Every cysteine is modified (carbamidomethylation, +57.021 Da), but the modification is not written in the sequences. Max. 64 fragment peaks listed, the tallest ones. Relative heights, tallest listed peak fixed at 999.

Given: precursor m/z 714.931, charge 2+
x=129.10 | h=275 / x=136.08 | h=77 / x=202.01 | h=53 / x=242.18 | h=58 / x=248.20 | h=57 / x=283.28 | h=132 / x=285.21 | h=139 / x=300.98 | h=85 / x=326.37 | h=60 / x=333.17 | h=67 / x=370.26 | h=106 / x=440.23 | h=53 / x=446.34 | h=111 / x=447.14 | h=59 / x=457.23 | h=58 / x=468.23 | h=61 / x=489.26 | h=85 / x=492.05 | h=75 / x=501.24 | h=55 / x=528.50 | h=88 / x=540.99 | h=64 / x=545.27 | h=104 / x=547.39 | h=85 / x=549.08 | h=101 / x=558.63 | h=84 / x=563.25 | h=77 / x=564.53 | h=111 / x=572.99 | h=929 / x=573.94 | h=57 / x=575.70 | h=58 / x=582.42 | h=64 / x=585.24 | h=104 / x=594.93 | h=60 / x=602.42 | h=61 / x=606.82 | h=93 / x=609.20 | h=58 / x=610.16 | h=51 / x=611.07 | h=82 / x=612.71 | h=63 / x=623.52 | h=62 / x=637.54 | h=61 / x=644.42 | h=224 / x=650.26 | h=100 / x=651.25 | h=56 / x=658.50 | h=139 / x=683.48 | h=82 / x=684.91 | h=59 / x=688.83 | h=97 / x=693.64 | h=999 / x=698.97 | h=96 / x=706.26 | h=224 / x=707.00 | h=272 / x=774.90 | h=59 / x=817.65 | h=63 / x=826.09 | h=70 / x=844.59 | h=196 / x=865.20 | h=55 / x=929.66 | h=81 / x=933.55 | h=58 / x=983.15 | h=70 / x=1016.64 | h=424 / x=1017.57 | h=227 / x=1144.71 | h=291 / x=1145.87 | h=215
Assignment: IK(carb)KGDTVVVLTGR
P(correct): 0.55
Alternative assignments: (carb)-IKKGDTVVVLTGR (0.30)
Taxon: Methylorubrum extorquens | Precursor neutral mass: 1427.847 Da
Identified fragments under the best match: 285.21 b2; 333.17 y3; 446.34 y4; 545.27 y5; 549.08 b10^2+; 572.99 y11^2+; 585.24 b5; 644.42 y6; 658.50 y12^2+ or a6; 706.26 p-H2O^2+; 844.59 y8; 1016.64 y10; 1017.57 y10 M+1; 1144.71 y11; 1145.87 y11 M+1

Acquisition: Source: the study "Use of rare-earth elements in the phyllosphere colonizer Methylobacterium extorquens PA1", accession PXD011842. Taxon: Methylorubrum extorquens PA1. Sample details: strain: PA1; material: bacterial cells. Protease for the digest: trypsin. Tandem mass spectra were obtained on Orbitrap Fusion by means of HCD fragmentation. Fragment tolerance: 0.5 m/z.